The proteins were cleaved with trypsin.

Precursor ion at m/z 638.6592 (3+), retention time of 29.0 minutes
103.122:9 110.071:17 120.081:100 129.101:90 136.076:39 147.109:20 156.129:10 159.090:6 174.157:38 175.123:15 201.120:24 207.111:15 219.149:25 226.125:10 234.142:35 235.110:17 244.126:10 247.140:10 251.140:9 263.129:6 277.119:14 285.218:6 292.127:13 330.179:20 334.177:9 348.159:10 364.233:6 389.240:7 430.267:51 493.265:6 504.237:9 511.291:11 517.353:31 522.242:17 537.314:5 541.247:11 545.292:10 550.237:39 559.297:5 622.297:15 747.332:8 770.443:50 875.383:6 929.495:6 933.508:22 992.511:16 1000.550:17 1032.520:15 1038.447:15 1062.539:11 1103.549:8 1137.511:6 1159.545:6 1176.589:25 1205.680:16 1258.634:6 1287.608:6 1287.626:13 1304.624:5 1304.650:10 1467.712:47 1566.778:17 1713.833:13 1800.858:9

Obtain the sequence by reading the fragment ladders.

The 3+ precursor at m/z 638.6592 corresponds to a neutral mass of 1912.956 Da.

y ladder, starting at 19.018 for water plus a proton, read from the C-terminus:
y2 234.142: +215.124 = tentatively K + S, order unknown
y4 430.267: +196.125 = tentatively P + V, order unknown
y5 545.292: +115.025 = D
y7 770.443: +225.151 = tentatively K + P, order unknown
y8 933.508: +163.065 = Y
y9 1062.539: +129.031 = E
y10 1176.589: +114.050 = N
y11 1304.650: +128.061 = Q
y12 1467.712: +163.062 = Y
y13 1566.778: +99.066 = V
y14 1713.833: +147.055 = F
y15 1800.858: +87.025 = S
Step from the final y ion to the whole peptide (MH+): 113.11 = L/I

Reading, N- to C-terminus: LSFVYQNEY(225.151 Da)D(196.125 Da)(215.124 Da) (unresolved stretches are given as masses). Each L may be isoleucine.

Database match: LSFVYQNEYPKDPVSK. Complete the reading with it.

225.151 = PK (calculated 225.148)
196.125 = PV (calculated 196.121)
215.124 = SK (calculated 215.127)
Its calculated mass is 1912.957 Da, and the precursor gives 1912.956.

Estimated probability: 0.99
Peak identities:
* 120.08 = imm. F
* 129.10 = y1-H2O
* 136.08 = imm. Y
* 201.12 = b2
* 207.11 = int SF-CO
* 234.14 = y2
* 235.11 = int SF
* 244.13 = int KD
* 292.13 = int YQ
* 330.18 = b3-H2O
* 334.18 = int SFV
* 430.27 = y4
* 545.29 = y5
* 770.44 = y7
* 933.51 = y8
* 1062.54 = y9
* 1159.55 = y10-NH3
* 1176.59 = y10
* 1287.63 = y11-NH3
* 1304.65 = y11
* 1467.71 = y12
* 1566.78 = y13
* 1713.83 = y14
* 1800.86 = y15